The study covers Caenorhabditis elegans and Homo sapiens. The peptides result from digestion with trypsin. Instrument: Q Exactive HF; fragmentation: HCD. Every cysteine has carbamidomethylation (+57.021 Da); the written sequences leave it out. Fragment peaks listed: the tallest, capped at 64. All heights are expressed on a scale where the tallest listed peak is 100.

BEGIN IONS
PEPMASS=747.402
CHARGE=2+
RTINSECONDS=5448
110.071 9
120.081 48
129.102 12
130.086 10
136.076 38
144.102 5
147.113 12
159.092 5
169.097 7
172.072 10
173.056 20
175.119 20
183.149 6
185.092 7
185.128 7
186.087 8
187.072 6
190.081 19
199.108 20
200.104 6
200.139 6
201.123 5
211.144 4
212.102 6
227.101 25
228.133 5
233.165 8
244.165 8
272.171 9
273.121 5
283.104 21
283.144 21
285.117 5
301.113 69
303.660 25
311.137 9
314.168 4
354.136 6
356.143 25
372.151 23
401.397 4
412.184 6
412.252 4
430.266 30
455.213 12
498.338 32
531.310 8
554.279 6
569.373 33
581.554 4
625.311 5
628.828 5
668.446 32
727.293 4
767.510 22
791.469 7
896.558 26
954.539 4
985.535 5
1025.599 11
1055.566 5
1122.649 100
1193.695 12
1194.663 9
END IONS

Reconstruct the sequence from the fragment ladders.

The precursor at m/z 747.402 with charge 2+ has a neutral mass of 1492.789 Da.

y fragments, read from the C-terminus, starting with one water and one proton (19.018):
y1 175.119: +156.101 = R
y? 498.338: +323.219 = a stretch that the mass alone does not identify
y? 569.373: +71.035 = A
y? 668.446: +99.073 = V
y? 767.510: +99.064 = V
y? 896.558: +129.048 = E
y? 1025.599: +129.041 = E
y? 1122.649: +97.050 = P
y? 1193.695: +71.046 = A
Remainder from the last y ion to MH+: 300.10 = a stretch that the mass alone does not identify

Reading from the N-terminal end, the b series starts at a proton (1.007):
b2 173.056: +172.049 = a gap that fits D + G (order open)
b3 301.113: +128.057 = Q
b4 372.151: +71.038 = A
b? 727.293: +355.142 = a stretch that the mass alone does not identify

These singly charged ions give only part of the sequence: [gap 172.049]QAPEEVVA[gap 323.219]R.

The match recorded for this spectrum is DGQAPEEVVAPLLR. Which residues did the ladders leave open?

The gap of 172.049 is DG, calculated 172.048.
The gap of 323.219 is PLL, calculated 323.221.
Whole peptide: calculated 1492.789 Da, measured 1492.789.

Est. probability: 99%
Peak annotations:
mz,ion
175.119,y(1)
498.338,y(4)
569.373,y(5)
668.446,y(6)
767.510,y(7)
896.558,y(8)
1025.599,y(9)
1122.649,y(10)
1193.695,y(11)
173.056,b(2)
301.113,b(3)
372.151,b(4)
727.293,b(7)
283.104,b(3)-H2O
354.136,b(4)-H2O
273.121,a(3)
169.097,internal AP
183.149,internal PL-CO
186.087,internal GQ
199.108,internal PE-CO
200.104,internal QA
211.144,internal PL
227.101,internal PE
356.143,internal PEE
455.213,internal PEEV
554.279,internal PEEVV